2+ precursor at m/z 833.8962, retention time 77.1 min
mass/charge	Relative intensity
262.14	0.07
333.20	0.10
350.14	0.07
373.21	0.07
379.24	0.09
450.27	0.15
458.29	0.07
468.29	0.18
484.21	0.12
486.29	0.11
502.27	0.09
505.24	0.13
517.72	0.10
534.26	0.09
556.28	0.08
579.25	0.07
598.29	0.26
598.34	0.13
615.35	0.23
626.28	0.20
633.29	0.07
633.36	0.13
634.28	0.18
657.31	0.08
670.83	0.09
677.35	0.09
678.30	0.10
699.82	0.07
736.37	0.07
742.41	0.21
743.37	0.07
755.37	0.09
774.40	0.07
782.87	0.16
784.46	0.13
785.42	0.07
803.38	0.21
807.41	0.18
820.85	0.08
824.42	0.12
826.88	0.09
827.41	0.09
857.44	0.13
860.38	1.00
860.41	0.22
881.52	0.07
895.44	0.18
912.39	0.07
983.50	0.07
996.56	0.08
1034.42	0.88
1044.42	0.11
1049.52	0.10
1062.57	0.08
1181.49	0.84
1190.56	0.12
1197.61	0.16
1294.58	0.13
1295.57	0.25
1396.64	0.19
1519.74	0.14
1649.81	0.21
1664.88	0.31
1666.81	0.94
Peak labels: 333.20 [y2 +WK]; 505.24 [y4 +GD]; 634.28 [y5 +E]; 860.38 [y7 +PE]; 1034.42 [y8 +C(pam)]; 517.72 [y8++]; 1181.49 [y9 +F]; 1294.58 [y10 +L]; 373.21 [b4]; 486.29 [b5 +L]; 633.36 [b6 +F]; 807.41 [b7 +C(pam)]; 468.29 [b5-H2O]; 615.35 [b6-H2O]
Ranked matches:
1) ASLTLFC(pam)PEEGDWK (99%)
PTMs: propionamide on C7 | Chemical formula: C75H111N17O24S | Calculated monoisotopic mass: 1665.7709 Da | Cleavages seen: 7 of 13 | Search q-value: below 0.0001 | Protein: Microtubule-associated protein 1B (MAP1B, P46821) | Measured neutral mass: 1665.778 Da | Stretches of unproven order: A1-T4, P8-E9, G11-D12, W13-K14

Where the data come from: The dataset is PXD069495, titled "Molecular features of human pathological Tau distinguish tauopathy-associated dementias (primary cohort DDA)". The sample under study is from Homo sapiens. Conditions of this sample: material: cerebral cortex; clinical group: Alzheimer disease; extract: sarkosyl-insoluble fraction. Digest: trypsin. MS used: timsTOF Pro.